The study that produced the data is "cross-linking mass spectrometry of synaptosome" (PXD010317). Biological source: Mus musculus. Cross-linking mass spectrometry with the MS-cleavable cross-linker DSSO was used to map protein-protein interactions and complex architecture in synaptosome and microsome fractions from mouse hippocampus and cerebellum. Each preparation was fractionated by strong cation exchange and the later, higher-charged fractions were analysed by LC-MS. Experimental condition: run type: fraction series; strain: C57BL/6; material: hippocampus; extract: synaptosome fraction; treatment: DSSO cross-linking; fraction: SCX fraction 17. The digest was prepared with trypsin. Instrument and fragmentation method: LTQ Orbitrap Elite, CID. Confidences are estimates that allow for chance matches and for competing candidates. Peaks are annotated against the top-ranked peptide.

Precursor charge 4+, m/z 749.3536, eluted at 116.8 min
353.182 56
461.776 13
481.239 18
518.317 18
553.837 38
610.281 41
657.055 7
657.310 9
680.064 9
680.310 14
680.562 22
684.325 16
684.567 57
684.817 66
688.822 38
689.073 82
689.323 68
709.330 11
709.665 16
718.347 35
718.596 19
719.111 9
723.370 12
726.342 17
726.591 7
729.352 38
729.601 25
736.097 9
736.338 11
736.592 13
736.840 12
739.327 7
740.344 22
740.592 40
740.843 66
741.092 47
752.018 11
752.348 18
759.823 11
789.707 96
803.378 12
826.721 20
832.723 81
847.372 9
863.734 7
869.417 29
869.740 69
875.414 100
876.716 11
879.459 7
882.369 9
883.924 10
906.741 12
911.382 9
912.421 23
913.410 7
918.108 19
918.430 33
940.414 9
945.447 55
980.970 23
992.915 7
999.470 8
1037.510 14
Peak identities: 875.41 is y21^3+ | 789.71 is y19^3+ | 689.07 is y22^4+ isotope | 832.72 is y20^3+ | 689.32 is y22^4+ 2nd isotope | 353.18 is b3-H2O | 610.28 is y9^2+ | 688.82 is y22^4+ | 918.11 is y22^3+ | 481.24 is b4-H2O | 752.35 is y18^3+ isotope | 709.67 is y17^3+ isotope | 803.38 is y13^2+ | 723.37 is b6-H2O | 752.02 is y18^3+ | 709.33 is y17^3+
Proposed sequence: ELQQELQEYEVVAESEKRDENWDK
Confidence: 0.90
Chemical formula: C128H196N34O49; Cleavages seen: 8 of 23; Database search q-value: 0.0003; Source protein: Synapse-associated protein 1 (Syap1, Q9D5V6); Position in protein: 333-356; Protein's organism: Mus musculus; Observed mass: 2993.385 Da